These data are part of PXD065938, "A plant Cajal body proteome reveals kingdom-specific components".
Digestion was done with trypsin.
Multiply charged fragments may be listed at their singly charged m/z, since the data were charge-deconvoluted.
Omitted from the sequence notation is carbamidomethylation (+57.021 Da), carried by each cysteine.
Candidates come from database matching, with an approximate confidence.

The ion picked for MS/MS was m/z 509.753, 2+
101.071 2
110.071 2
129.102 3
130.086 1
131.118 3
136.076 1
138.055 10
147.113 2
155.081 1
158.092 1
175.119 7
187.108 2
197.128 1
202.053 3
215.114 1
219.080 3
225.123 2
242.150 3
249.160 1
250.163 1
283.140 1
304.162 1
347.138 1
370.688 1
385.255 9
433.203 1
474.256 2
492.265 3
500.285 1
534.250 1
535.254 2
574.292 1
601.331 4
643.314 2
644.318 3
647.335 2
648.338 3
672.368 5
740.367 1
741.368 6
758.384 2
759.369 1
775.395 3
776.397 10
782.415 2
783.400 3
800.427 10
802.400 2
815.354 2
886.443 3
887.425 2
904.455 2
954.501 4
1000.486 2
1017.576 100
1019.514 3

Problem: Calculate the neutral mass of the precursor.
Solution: Evaluating 2 × (m/z − 1.00728) gives 1017.491 Da.

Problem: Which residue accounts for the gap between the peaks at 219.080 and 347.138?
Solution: A residue mass of 128.059, that of glutamine (Q), matches the observed gap of 128.058.

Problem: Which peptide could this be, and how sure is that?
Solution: AM(ox)QATDPLR (confidence 0.99)

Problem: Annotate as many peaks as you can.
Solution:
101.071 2 imm. Q
110.071 2 ?
129.102 3 ?
130.086 1 ?
131.118 3 ?
136.076 1 ?
138.055 10 ?
147.113 2 ?
155.081 1 b_2-CH4SO
158.092 1 y_1-NH3
175.119 7 y_1
187.108 2 ?
197.128 1 ?
202.053 3 ?
215.114 1 ?
219.080 3 b_2
225.123 2 ?
242.150 3 ?
249.160 1 ?
250.163 1 ?
283.140 1 b_3-CH4SO
304.162 1 ?
347.138 1 b_3
370.688 1 ?
385.255 9 y_3
433.203 1 ?
474.256 2 ?
492.265 3 ?
500.285 1 y_4
534.250 1 ?
535.254 2 ?
574.292 1 ?
601.331 4 y_5
643.314 2 ?
644.318 3 ?
647.335 2 ?
648.338 3 ?
672.368 5 y_6
740.367 1 ?
741.368 6 ?
758.384 2 ?
759.369 1 ?
775.395 3 ?
776.397 10 ?
782.415 2 y_7-H2O
783.400 3 y_7-NH3
800.427 10 y_7
802.400 2 ?
815.354 2 ?
886.443 3 ?
887.425 2 ?
904.455 2 ?
954.501 4 ?
1000.486 2 ?
1017.576 100 ?
1019.514 3 ?

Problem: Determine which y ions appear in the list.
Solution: y1, y3, y4, y5, y6 and y7.

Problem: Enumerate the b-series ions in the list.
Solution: b2 and b3.

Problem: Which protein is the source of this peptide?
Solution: Importin beta-like SAD2 (LOC107825337, A0AC58SJX0, Nicotiana tabacum), residues 983 to 991.